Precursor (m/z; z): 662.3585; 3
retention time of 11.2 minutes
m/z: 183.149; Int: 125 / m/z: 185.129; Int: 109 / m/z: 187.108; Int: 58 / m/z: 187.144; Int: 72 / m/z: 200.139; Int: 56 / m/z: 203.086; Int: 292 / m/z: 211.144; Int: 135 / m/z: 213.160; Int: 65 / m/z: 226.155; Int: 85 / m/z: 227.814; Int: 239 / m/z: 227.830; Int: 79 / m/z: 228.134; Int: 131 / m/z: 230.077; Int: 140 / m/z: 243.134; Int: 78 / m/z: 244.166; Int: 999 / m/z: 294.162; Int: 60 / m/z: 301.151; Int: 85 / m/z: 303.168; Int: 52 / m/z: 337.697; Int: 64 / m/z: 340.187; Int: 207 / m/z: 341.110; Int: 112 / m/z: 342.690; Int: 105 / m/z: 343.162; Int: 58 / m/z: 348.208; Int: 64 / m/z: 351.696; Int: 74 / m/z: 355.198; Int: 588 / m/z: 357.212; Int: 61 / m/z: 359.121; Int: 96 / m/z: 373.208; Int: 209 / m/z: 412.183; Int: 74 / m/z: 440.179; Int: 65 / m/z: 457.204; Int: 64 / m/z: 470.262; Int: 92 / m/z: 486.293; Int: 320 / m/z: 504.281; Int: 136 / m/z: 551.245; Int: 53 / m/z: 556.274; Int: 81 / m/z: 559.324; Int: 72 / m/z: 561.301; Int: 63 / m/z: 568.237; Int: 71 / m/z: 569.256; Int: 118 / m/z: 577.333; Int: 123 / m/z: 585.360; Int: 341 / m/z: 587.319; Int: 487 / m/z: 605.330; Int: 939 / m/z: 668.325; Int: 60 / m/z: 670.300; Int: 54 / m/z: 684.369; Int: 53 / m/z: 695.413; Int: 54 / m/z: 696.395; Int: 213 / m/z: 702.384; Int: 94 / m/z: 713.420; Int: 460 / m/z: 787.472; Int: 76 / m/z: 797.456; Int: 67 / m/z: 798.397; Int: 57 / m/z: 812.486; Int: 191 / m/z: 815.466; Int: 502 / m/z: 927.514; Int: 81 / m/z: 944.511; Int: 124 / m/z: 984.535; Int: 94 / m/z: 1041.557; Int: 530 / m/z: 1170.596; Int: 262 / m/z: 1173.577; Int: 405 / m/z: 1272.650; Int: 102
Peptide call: KVEFTPLEGGDVQVLEPK
Certainty: 99%
Chemical formula: C90H145N21O29; Theoretical neutral mass: 1984.0517 Da; Precursor error: +1.0 ppm; Cleavages seen: 14 of 17; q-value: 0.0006; Measured neutral mass: 1984.054 Da
Peak identities: [(187.11, "y3++"), (200.14, "internal-VQ-CO"), (211.14, "b2-NH3"), (213.16, "internal-VL"), (226.16, "y2-H2O"), (228.13, "internal-VQ"), (230.08, "internal-GGD"), (243.13, "internal-LE"), (244.17, "y2"), (294.16, "b5-H2O++"), (303.17, "b5++"), (340.19, "b3-NH3"), (342.69, "b6-H2O++"), (343.16, "internal-DVQ"), (348.21, "y6-H2O++"), (351.70, "b6++"), (355.20, "y3-H2O"), (357.21, "b3"), (359.12, "internal-EGGD"), (373.21, "y3"), (470.26, "internal-QVLE"), (486.29, "y4"), (504.28, "b4"), (569.26, "internal-PLEGGD"), (577.33, "a5"), (585.36, "y5"), (587.32, "b5-H2O"), (605.33, "b5"), (684.37, "b6-H2O"), (695.41, "y6-H2O"), (696.40, "y6-NH3"), (702.38, "b6"), (713.42, "y6"), (787.47, "a7"), (797.46, "b7-H2O"), (812.49, "y7"), (815.47, "b7"), (927.51, "y8"), (944.51, "b8"), (984.54, "y9"), (1041.56, "y10"), (1170.60, "y11"), (1173.58, "b11"), (1272.65, "b12")]

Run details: The peptides result from digestion with trypsin. Run on Orbitrap Exploris 240.